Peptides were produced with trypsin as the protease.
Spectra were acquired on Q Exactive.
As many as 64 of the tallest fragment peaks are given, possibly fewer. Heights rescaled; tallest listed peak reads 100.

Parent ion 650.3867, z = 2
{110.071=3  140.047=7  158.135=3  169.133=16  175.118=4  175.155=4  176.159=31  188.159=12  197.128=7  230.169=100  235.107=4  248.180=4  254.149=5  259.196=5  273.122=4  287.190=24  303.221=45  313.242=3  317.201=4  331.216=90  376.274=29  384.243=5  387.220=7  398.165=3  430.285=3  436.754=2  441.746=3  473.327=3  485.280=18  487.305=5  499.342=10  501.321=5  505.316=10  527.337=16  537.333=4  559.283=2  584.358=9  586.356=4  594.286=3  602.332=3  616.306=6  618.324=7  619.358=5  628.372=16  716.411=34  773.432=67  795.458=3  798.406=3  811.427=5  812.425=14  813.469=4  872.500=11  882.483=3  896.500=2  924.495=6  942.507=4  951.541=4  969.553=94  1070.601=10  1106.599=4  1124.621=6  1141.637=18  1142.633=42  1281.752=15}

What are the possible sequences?
(+229.16)-TPVGPNEK(+229.16)
Confidence: 99%

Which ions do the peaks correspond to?
int. PV-CO (169.13), int. PV (197.13), intact tag (230.17), int. PVG (254.15), a1 (303.22), b1 (331.22), y1 (376.27), y5++ (387.22), int. GPNE (398.17), y6++ (436.75), y7++ (485.28), y2-H2O (487.31), a3 (499.34), y2 (505.32), b3 (527.34), b4 (584.36), int. PVGPNE (594.29), y3-NH3 (602.33), y3 (619.36), y4 (716.41), y5 (773.43), b6 (795.46), y6 (872.50), a7 (896.50), b7 (924.50), y7-H2O (951.54), y7 (969.55)

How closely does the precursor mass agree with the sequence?
Calculation gives m/z 650.3873, hence an error of -0.9 ppm.

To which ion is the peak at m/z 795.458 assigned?
That peak, m/z 795.458, is b6: the first 6 residues (TPVGPN), charge 1+.

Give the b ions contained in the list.
b1, b3, b4, b6 and b7.